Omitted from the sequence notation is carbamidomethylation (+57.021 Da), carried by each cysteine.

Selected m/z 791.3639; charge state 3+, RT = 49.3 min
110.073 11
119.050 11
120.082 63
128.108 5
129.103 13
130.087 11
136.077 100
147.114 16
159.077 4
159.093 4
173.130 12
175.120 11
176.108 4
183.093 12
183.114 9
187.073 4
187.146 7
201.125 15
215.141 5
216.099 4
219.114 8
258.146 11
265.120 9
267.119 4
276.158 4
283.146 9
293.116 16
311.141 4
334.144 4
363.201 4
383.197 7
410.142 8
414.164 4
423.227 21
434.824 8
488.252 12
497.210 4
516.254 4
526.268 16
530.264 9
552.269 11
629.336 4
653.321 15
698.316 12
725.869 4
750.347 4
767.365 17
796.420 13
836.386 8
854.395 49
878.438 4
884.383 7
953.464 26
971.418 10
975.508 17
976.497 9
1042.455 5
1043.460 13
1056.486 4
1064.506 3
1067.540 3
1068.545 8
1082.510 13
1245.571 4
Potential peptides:
1. VTIDAFYMDAYEVSNTEFEK, 0.99
Modifications: none
Chemical formula: C107H154N22O37S
Protein: Formylglycine-generating enzyme (SUMF1, Q8NBK3)
Measured neutral mass: 2371.070 Da
Order not shown by the fragments: V1-T2, I3-D9
Assigned peaks: 120.082 F immonium, 129.103 y1-H2O, 130.087 y1-NH3, 136.077 Y immonium, 147.114 y1, 159.077 int(DA-CO), 173.130 a2, 183.114 b2-H2O, 187.073 int(DA), 187.146 int(TI-CO), 201.125 b2, 215.141 int(TI), 216.099 int(NT), 219.114 int(AF), 258.146 y2-H2O, 265.120 int(YE-CO), 276.158 y2, 283.146 int(FY-CO), 293.116 int(YE), 311.141 int(FY), 334.144 int(DAF), 410.142 int(YMD), 423.227 y3, 497.210 int(DAFY), 552.269 y4, 629.336 b6-H2O, 653.321 y5, 767.365 y6, 836.386 y7-H2O, 854.395 y7, 953.464 y8, 1056.486 b9, 1064.506 y9-H2O, 1082.510 y9, 1245.571 y10

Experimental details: In terms of species, the sample is from Homo sapiens. Proteolytic enzyme: trypsin. These are HCD spectra.